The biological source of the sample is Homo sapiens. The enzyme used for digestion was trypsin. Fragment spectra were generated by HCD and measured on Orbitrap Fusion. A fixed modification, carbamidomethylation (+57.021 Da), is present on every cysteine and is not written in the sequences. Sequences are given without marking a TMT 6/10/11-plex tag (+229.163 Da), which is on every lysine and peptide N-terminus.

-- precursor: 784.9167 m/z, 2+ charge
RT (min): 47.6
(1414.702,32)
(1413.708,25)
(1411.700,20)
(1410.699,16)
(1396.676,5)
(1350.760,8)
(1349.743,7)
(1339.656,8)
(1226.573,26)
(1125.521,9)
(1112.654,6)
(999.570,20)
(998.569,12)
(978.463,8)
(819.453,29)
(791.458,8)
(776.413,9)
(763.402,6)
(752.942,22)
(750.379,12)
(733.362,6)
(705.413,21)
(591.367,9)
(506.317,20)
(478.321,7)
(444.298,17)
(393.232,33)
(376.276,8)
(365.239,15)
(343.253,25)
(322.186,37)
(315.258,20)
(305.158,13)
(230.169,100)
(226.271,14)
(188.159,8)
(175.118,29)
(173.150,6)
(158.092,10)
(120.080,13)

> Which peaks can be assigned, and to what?
y1+ at 175.118 | y2+ at 322.186 | y6+ at 750.379 | y8+ at 978.463 | y9+ at 1125.521 | y10+ at 1226.573 | b1+ at 343.253 | b2+ at 444.298 | b3+ at 591.367 | b4+ at 705.413 | b5+ at 819.453 | y1-NH3+ at 158.092 | y2-NH3+ at 305.158 | a1+ at 315.258 | a5+ at 791.458 | prec-NH3++ at 776.413 | imm F at 120.080 | whole tag at 230.169

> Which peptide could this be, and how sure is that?
LTFNNPTTEFR
Confidence: firm
Runners-up: none close